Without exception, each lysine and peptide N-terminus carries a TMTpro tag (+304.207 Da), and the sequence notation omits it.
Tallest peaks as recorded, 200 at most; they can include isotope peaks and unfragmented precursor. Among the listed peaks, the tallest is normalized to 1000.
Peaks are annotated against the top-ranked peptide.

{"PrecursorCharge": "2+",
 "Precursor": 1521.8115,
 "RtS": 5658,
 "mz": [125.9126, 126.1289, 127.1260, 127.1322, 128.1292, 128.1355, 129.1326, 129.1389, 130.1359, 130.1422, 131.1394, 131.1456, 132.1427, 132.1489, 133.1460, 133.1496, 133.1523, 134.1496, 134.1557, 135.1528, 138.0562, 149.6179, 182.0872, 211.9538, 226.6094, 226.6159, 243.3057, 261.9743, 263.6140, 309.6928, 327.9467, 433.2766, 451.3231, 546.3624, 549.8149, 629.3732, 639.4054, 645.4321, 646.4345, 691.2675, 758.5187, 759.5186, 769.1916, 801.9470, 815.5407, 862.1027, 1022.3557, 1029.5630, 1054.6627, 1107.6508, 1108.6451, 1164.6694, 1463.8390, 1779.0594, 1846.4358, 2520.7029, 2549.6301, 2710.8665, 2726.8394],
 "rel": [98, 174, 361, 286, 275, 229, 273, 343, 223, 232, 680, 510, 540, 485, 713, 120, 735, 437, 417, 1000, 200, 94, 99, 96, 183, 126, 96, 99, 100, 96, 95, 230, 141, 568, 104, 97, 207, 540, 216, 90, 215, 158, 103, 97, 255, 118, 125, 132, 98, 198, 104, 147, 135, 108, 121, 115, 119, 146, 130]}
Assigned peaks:
451.3231,y1 +K
639.4054,y3 +TS
1029.5630,y6 +NFE
433.2766,b2 +GA
546.3624,b3 +L
645.4321,b4 +V
758.5187,b5 +L
815.5407,b6 +G
1107.6508,b8 +YE
1164.6694,b9 +G
1463.8390,b11 +WL
126.1289,reporter ion
127.1260,reporter ion
127.1322,reporter ion
128.1292,reporter ion
128.1355,reporter ion
129.1326,reporter ion
129.1389,reporter ion
130.1359,reporter ion
130.1422,reporter ion
131.1394,reporter ion
131.1456,reporter ion
132.1427,reporter ion
132.1489,reporter ion
133.1460,reporter ion
133.1496,reporter ion
133.1523,reporter ion
134.1496,reporter ion
134.1557,reporter ion
135.1528,reporter ion
646.4345,b4 M+1
759.5186,b5 M+1
1108.6451,b8 M+1
Ranked matches:
1. GALVLGYEGWLAGYQMNFETSK - 99%
Mods: only the fixed ones; Molecular formula: C128[13C]14H214N28[15N]4O39S; Intensity explained: 79%; Cleavages seen: 11 of 21; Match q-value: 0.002; From protein: Non-selective voltage-gated ion channel VDAC1 (Vdac1, Q60932); Residues whose order the peaks leave open: G1-A2, Y7-E8, W10-L11, A12-M16, N17-E19, T20-S21

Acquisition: The sample originates from Mus musculus. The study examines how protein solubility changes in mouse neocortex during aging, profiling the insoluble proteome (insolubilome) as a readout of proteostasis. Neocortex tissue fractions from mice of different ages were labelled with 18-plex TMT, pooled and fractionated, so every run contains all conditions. The sample: run type: fraction series; material: neocortex; fraction: basic pH fraction 30. The enzyme used for digestion was trypsin. Mass spectrometer Orbitrap Exploris 480, fragmentation HCD.